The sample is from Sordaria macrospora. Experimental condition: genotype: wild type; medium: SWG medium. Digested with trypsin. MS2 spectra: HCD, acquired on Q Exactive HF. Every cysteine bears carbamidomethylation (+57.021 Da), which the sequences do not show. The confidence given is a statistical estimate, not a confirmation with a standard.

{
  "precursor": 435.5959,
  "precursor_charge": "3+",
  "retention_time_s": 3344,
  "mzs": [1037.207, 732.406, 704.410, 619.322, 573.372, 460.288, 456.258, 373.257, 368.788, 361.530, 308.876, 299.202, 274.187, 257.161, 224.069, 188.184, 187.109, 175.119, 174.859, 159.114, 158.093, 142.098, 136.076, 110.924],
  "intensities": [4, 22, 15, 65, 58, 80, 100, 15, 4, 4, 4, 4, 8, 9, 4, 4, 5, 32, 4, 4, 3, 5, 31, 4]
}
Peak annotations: 175.119 = y1; 274.187 = y2; 373.257 = y3; 460.288 = y4; 573.372 = y5; 456.258 = b4; 619.322 = b5; 732.406 = b6; 158.093 = y1-NH3; 257.161 = y2-NH3; 704.410 = a6; 159.114 = internal-SV-CO; 187.109 = internal-SV; 136.076 = imm(Y)
Peptide candidates:
1. RLADYLLSVVR, firm, 99%
Modifications: none | Molecular formula: C59H101N17O16 | Error: +3.6 ppm | Protein: Carrier domain-containing protein (SMACR_07671, A0A8S9A141) | Precursor neutral mass: 1303.766 Da